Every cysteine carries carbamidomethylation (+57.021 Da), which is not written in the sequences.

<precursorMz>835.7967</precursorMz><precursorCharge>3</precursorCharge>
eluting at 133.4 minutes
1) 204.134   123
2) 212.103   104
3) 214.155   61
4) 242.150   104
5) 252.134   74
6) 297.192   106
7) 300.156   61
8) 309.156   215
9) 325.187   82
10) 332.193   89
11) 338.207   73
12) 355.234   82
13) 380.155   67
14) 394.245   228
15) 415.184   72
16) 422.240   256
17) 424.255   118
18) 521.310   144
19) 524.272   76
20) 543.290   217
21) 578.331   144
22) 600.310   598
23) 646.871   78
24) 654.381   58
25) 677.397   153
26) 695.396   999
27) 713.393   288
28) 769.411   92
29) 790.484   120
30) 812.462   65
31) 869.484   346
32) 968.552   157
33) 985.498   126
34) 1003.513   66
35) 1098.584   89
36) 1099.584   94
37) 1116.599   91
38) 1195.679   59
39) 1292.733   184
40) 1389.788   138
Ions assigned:
y2: 204.134
y4: 332.193
y6: 543.290
y7: 600.310
y8: 713.393
y9: 812.462
y10: 869.484
y11: 968.552
y14: 1195.679
y15: 1292.733
y15^2: 646.871
y16: 1389.788
y16^2: 695.396
b2: 242.150
b3: 355.234
b6: 654.381
b7: 769.411
b9: 1003.513
b10: 1116.599
b3-NH3: 338.207
b5-NH3: 524.272
b9-H2O: 985.498
b10-H2O: 1098.584
a2: 214.155
internal PN: 212.103
internal PPG: 252.134
internal IEG: 300.156
internal PPGG: 309.156
internal PGGI: 325.187
internal EGLD: 415.184
internal PPGGI: 422.240
internal PGGIV: 424.255
internal PPGGIV: 521.310
b10-H2O isotope: 1099.584
Top candidate: QLIEGLDFSLPPGGIVGVIGPNGAGK - 99%
Theoretical neutral mass: 2504.3639 Da; Intensity explained: 87%; Backbone bonds with an ion: 16 of 25; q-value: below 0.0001; Source protein: Energy-dependent translational throttle protein EttA (ettA, Q5LW96); Location: 333-358; Taxon: Ruegeria pomeroyi; Residues whose order the peaks leave open: Q1-L2, E4-L6, F8-S9, G13-I15, P21-N22, G23-A24, G25-K26

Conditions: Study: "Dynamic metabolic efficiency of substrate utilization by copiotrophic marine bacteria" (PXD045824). Species listed for the study: Alteromonas macleodii and Ruegeria pomeroyi DSS-3. Recorded for this sample: strain: DSS-3; material: cells; medium: acetate. Enzyme used for proteolysis: trypsin. Instrument | Orbitrap Fusion.